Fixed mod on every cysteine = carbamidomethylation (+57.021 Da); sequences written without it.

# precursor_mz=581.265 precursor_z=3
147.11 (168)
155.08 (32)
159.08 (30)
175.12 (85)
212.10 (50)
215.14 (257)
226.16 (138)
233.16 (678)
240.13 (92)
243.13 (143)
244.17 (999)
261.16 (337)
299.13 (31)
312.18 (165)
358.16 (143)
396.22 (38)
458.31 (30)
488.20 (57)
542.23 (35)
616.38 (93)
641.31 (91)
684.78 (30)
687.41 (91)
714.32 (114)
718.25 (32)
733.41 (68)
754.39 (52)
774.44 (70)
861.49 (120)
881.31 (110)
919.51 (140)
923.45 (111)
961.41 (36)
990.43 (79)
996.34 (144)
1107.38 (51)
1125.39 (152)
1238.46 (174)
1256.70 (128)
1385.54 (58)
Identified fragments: [(147.11, "y1+"), (244.17, "y2+"), (961.41, "y8+"), (684.78, "y11++"), (261.16, "b2+"), (226.16, "y2-H2O+"), (233.16, "a2+"), (215.14, "LE-CO internal"), (243.13, "LE internal"), (488.20, "DDEK internal")]
Rank 1: LFLEDYDDEKDDPK (confidence 0.90)
PTMs: none
Chemical formula: C77H112N16O30
Theoretical neutral mass: 1740.7730 Da
Intensity explained: 52%
Cleavages seen: 5 of 13
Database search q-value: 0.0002
From protein: RRM domain-containing protein (rbm-25, H2L2D0)
Protein positions: 365-378
Taxon: Caenorhabditis elegans
Observed mass: 1740.773 Da
Stretches of unproven order: L1-F2, E4-Y6, D7-D12

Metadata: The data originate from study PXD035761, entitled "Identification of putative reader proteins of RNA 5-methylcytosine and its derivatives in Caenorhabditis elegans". The sample is from Caenorhabditis elegans. Experimental condition: material: whole worm lysate, RNA bait pulldown; time: gravid adult; medium: NGM plates with E. coli HB101. Protein digestion was performed with trypsin. MS/MS acquired on Q Exactive. The peak lists were processed by MaxQuant, which moves fragments of known charge to their 1+ m/z.